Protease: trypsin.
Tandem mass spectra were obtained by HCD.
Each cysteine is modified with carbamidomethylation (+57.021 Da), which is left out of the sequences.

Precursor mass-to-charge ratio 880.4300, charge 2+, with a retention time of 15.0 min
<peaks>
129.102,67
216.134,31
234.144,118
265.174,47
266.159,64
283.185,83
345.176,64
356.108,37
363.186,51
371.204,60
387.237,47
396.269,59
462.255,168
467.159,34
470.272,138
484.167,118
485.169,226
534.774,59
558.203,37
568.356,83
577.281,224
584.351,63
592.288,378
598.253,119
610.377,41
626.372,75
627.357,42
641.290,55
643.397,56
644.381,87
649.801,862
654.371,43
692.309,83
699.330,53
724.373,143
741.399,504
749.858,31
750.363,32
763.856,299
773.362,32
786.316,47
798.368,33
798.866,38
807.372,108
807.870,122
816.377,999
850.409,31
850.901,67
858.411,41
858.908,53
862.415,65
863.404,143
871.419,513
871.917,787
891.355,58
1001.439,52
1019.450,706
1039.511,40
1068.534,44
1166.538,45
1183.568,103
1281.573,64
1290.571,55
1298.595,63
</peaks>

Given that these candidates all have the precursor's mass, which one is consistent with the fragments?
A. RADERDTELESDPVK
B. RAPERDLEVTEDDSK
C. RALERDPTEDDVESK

C, i.e. RALERDPTEDDVESK.

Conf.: probable
Matched peaks:
- 129.102: y(1)-H2O
- 216.134: y(2)-H2O
- 234.144: y(2)
- 345.176: y(3)-H2O
- 363.186: y(3)
- 462.255: y(4)
- 470.272: b(4)
- 534.774: b(9)++
- 558.203: int(PTEDD)
- 577.281: y(5)
- 592.288: b(10)++
- 626.372: b(5)
- 641.290: b(11)-NH3++
- 649.801: b(11)++
- 692.309: y(6)
- 699.330: b(12)++
- 724.373: b(6)-NH3
- 741.399: b(6)
- 763.856: b(13)++
- 798.368: b(14)-H2O++
- 798.866: b(14)-NH3++
- 807.372: b(14)++
- 807.870: b(14)++ iso1
- 871.419: p-H2O++
- 871.917: p-NH3++
- 1001.439: y(9)-H2O
- 1019.450: y(9)
- 1068.534: b(9)
- 1166.538: b(10)-NH3
- 1183.568: b(10)
- 1281.573: b(11)-NH3
- 1290.571: y(11)
- 1298.595: b(11)